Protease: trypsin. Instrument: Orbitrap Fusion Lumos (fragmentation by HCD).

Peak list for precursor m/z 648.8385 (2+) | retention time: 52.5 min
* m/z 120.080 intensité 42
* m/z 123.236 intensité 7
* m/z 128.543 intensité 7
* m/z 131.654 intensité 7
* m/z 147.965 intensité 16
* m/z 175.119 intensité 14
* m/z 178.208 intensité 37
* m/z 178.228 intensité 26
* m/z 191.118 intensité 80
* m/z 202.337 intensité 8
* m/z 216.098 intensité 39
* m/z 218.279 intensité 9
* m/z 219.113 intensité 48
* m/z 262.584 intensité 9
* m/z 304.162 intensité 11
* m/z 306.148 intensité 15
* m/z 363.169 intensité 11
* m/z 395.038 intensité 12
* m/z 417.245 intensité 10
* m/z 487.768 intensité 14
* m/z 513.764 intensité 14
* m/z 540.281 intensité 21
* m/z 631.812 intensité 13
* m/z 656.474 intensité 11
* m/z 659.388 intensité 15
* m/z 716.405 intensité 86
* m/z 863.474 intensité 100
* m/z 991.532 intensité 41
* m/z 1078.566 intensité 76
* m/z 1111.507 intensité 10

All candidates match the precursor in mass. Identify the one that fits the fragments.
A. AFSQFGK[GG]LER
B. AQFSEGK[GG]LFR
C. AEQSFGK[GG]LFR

A fits best.

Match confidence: confident, 99%
Identified fragments: y(1)+ at 175.119, y(2)+ at 304.162, y(3)+ at 417.245, y(4)+ at 659.388, y(5)+ at 716.405, y(6)+ at 863.474, y(7)+ at 991.532, y(8)+ at 1078.566, b(2)+ at 219.113, b(3)+ at 306.148, a(2)+ at 191.118, SQ internal at 216.098, FSQ internal at 363.169, imm. F at 120.080